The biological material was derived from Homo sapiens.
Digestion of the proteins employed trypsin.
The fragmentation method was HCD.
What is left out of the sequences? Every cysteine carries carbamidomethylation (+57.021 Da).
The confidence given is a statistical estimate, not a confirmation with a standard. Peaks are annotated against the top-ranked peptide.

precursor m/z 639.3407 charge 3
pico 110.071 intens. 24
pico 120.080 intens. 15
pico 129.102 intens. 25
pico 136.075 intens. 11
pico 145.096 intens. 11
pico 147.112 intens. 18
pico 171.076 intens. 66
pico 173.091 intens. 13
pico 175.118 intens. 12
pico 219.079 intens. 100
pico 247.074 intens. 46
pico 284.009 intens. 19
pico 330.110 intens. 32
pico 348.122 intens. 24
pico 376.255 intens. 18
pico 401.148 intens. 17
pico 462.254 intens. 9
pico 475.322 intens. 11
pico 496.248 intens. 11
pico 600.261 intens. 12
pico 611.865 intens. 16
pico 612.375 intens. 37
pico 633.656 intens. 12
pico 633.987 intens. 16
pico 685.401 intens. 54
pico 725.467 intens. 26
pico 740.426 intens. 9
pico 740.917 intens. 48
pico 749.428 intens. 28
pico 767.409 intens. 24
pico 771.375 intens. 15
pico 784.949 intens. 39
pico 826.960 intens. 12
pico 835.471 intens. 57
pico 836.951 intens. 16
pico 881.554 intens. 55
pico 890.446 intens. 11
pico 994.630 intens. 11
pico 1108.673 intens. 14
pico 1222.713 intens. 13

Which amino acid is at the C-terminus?
Lysine, written K.

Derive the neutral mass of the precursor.
1915.000 Da, from (m/z − 1.00728) × 3.

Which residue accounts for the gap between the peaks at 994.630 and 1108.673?
The interval measures 114.043 and matches asparagine (N), residue mass 114.043.

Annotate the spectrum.
147.11 = y1, 376.26 = y3, 475.32 = y4, 612.38 = y5, 725.47 = y6, 881.55 = y8, 994.63 = y9, 1108.67 = y10, 1222.71 = y11, 611.87 = y11^2, 685.40 = y12^2, 749.43 = y13^2, 784.95 = y14^2, 835.47 = y15^2, 247.07 = b2, 348.12 = b3, 129.10 = y1-18, 740.43 = y13-18^2, 740.92 = y13-17^2, 826.96 = y15-17^2, 330.11 = b3-18, 401.15 = b4-18, 219.08 = a2, 633.66 = prec-17^3, 145.10 = TA-28 internal, 173.09 = TA internal, 110.07 = H immonium, 120.08 = F immonium, 633.99 = prec-17^3+i

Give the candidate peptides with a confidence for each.
DMTAQFNNLGVLHVTKK 0.99

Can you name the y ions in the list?
y1, y3, y4, y5, y6, y8, y9, y10, y11, y12, y13, y14 and y15.